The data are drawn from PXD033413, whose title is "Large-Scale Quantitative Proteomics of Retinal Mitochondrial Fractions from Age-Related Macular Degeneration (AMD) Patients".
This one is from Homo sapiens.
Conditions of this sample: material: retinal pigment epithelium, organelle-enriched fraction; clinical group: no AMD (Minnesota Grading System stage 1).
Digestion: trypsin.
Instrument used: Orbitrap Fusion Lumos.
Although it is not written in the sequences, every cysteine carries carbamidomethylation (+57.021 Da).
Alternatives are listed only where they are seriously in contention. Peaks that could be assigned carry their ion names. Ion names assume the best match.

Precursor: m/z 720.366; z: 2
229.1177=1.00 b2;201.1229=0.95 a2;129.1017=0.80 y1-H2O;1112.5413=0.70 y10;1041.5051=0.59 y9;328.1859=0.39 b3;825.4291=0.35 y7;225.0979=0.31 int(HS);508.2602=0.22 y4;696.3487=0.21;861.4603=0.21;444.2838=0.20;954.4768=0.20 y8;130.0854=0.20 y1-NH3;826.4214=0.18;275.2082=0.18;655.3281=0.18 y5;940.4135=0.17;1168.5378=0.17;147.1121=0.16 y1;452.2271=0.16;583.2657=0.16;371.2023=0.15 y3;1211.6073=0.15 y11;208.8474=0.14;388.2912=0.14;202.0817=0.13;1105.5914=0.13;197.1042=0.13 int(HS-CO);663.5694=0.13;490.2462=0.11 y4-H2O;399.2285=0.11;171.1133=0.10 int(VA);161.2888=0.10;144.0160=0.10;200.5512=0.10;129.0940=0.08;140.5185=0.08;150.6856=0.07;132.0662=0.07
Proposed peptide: DLVASEGLFHSHK (99%)
Modifications: none | Molecular formula: C64H98N18O20 | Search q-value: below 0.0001 | Protein match: Spectrin alpha chain, erythrocytic 1 (SPTA1, P02549) | Measured neutral mass: 1438.717 Da